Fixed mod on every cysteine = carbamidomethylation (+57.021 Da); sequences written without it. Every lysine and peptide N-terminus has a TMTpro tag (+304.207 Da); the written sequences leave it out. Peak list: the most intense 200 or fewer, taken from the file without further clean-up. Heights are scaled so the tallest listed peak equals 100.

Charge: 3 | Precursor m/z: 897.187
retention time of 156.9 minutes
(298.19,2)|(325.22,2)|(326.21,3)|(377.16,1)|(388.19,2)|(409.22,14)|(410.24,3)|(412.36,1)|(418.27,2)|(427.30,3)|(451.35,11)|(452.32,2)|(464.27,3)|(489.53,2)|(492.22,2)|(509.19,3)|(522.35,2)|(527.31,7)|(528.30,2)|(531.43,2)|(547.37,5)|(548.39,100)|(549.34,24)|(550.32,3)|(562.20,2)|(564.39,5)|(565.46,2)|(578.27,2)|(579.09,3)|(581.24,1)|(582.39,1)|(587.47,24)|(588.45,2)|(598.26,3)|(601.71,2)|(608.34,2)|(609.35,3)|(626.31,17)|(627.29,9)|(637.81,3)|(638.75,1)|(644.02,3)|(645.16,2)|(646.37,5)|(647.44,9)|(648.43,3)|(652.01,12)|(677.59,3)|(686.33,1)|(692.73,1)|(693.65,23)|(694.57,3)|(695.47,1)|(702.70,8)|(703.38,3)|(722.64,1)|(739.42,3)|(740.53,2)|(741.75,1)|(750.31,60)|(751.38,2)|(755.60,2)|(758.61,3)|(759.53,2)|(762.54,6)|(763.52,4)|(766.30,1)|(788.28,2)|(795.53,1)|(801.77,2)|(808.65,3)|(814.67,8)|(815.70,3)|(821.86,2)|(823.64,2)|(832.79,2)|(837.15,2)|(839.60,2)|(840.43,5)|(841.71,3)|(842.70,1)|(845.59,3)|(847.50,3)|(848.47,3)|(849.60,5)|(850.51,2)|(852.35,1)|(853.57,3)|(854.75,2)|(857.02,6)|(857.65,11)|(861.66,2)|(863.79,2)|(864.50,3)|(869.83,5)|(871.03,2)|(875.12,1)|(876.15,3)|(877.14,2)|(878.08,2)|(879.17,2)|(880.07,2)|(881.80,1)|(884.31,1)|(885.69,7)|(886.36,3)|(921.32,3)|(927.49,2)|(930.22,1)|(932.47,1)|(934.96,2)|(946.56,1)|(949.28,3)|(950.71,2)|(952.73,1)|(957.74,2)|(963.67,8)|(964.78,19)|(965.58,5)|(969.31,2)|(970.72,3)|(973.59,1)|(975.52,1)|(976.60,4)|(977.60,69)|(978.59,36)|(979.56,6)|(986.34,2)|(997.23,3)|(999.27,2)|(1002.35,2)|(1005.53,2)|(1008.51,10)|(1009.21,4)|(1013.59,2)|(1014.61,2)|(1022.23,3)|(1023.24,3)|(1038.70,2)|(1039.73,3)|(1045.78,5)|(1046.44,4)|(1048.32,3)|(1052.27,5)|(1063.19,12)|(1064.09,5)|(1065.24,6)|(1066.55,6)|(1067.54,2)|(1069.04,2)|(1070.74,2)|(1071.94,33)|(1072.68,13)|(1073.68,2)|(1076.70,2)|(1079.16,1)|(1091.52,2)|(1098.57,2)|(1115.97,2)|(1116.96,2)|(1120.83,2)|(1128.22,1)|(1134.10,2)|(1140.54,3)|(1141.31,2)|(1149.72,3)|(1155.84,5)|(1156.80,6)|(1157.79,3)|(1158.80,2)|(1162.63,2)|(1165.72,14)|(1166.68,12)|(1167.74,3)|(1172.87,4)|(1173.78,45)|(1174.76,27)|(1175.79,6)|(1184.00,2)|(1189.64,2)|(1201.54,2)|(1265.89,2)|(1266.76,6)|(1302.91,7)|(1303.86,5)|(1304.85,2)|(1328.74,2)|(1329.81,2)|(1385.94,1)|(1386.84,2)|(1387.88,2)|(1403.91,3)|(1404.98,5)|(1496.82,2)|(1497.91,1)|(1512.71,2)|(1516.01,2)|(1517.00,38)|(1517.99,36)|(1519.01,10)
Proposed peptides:
  ILDPAYPDITLPLNSDVPK: near certain
Modified residues: only the fixed ones | Elemental formula: C112[13C]14H203N23[15N]4O36 | Monoisotopic mass: 2688.5235 Da | Share of listed intensity explained: 47% | Bonds covered: 10 of 18 | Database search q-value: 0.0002 | Source protein: Ubiquitin conjugation factor E4 B (UBE4B, O95155) | Organism: Homo sapiens | Stretches of unproven order: I1-D3, P4-Y6, P7-I9, T10-L11, P12-L13
Fragment matches: 548.39 -> y2 | 977.60 -> b6 | 1173.78 -> y8 | 1517.00 -> b11 | 978.59 -> b6 M+1 | 1517.99 -> b11 M+1 | 1071.94 -> b17++ | 1174.76 -> y8 M+1 | 587.47 -> y8++ | 549.34 -> y2 M+1 | 693.65 -> b10-H2O++ | 964.78 -> b15++ | 652.01 -> b9++ | 451.35 -> y1 | 647.44 -> y3 | 963.67 -> y6 | 857.02 -> y13++ | 762.54 -> y4 | 849.60 -> y5 | 646.37 -> b3 | 763.52 -> y4 M+1 | 648.43 -> y3 M+1 | 850.51 -> y5 M+1 | 452.32 -> y1 M+1

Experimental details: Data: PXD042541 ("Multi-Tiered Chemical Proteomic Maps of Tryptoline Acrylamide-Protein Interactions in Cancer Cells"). The analysed material came from Homo sapiens. Human cancer cells treated with alkynylated stereoprobes; labelled proteins enriched and analysed by multiplexed chemoproteomic LC-MS/MS on Orbitrap Fusion/Eclipse. Digest: trypsin. MS2 fragmentation method: CID. Fragment m/z values are accurate only to about 0.5.